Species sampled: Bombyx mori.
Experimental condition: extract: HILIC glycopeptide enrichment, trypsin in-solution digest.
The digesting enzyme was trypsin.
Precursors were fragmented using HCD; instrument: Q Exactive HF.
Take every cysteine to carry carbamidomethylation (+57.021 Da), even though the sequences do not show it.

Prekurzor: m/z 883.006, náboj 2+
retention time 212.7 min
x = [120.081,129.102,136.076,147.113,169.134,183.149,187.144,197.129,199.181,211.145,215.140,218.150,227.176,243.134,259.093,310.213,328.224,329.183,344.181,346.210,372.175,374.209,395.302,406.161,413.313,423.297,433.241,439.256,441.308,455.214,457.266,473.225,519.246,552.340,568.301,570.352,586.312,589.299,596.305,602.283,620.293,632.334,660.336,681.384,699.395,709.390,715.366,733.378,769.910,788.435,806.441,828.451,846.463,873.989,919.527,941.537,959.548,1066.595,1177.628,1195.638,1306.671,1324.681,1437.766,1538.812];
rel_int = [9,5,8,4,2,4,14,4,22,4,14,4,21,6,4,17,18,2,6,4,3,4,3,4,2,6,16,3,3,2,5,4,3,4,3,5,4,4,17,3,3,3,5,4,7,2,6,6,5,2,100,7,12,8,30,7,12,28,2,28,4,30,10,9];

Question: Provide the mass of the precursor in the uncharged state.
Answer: Applying (m/z − 1.00728) × 2 yields 1763.997 Da.

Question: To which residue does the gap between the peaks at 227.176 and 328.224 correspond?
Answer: The peaks are 101.048 apart, matching threonine (T) with residue mass 101.048.

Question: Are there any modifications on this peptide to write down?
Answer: No modifications to list.

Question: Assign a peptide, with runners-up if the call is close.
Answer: LLTLEEFLPIYSQAK [0.99]

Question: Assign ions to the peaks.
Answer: 806.44 = y7, 1324.68 = y11, 919.53 = y8, 1195.64 = y10, 1066.60 = y9, 199.18 = a2, 227.18 = b2, 328.22 = b3, 310.21 = b3-H2O, 596.31 = y5, 433.24 = y4, 187.14 = int. LT-CO, 215.14 = int. LT, 959.55 = b8, 846.46 = b7, 1437.77 = y12, 1538.81 = y13, 120.08 = imm(F), 873.99 = parent-H2O²⁺, 136.08 = imm(Y), 828.45 = b7-H2O, 941.54 = b8-H2O, 699.40 = b6, 423.30 = b4-H2O, 344.18 = int. TLE, 243.13 = int. LE, 129.10 = y1-H2O, 457.27 = int. LTLE, 570.35 = b5, 660.34 = int. PIYSQA, 769.91 = y13²⁺, 183.15 = int. LP-CO, 346.21 = y3, 218.15 = y2, 211.15 = int. LP, 374.21 = int. PIY, 197.13 = int. LT-H2O, 259.09 = int. EE, 681.38 = b6-H2O, 147.11 = y1, 552.34 = b5-H2O, 589.30 = int. PIYSQ, 473.23 = int. TLEE, 1306.67 = y11-H2O, 406.16 = int. EEF, 519.25 = int. LEEF, 372.18 = int. LEE, 441.31 = b4, 1177.63 = y10-H2O, 788.44 = y7-H2O, 709.39 = y6, 329.18 = y3-NH3, 413.31 = a4

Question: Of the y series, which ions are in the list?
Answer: y1, y2, y3, y4, y5, y6, y7, y8, y9, y10, y11, y12 and y13.

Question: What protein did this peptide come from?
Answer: Myosin light chain alkali (A0A8R2QXX4), residues 61 to 75 (not unique: other genes encoding it, 1).

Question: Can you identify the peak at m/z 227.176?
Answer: The ion b2 gives the peak at m/z 227.176; it corresponds to the first 2 residues (LL), charge 1+.